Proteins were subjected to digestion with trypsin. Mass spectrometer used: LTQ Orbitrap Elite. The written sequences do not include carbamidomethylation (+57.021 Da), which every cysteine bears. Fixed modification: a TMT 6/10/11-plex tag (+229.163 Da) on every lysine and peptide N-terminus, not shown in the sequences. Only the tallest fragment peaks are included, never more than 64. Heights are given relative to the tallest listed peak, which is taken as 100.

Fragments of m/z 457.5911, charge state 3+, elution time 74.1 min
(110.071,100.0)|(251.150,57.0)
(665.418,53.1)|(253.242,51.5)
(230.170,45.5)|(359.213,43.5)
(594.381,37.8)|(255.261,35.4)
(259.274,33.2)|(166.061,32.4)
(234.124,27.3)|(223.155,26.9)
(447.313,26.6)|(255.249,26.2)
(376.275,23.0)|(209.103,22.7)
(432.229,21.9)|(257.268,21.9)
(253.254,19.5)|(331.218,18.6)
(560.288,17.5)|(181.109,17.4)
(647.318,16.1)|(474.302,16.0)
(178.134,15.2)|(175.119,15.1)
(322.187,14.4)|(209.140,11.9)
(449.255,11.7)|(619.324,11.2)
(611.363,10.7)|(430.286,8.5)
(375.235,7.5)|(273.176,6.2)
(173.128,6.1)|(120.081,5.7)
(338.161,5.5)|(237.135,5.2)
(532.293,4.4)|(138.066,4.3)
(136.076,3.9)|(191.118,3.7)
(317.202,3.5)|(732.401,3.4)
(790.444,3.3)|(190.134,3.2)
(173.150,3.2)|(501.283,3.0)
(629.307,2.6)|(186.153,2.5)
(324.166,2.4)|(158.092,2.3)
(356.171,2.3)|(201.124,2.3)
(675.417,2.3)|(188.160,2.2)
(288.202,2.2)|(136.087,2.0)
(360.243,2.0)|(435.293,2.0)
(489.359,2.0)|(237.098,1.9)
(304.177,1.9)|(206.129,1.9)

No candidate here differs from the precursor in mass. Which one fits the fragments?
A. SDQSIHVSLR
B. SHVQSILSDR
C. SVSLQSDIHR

A fits best. Matching the b and y ions to the spectrum gives 9 for A, 2 for B and 2 for C.

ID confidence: 0.99
Fragment assignments:
ion	m/z
y1	175.119
y2	288.202
y3	375.235
y4	474.302
y5	611.363
b1	317.202
b2	432.229
b3	560.288
b4	647.318
y1-NH3	158.092
b4-H2O	629.307
a3	532.293
a4	619.324
HVS internal	324.166
imm(H)	110.071
tag ion	230.170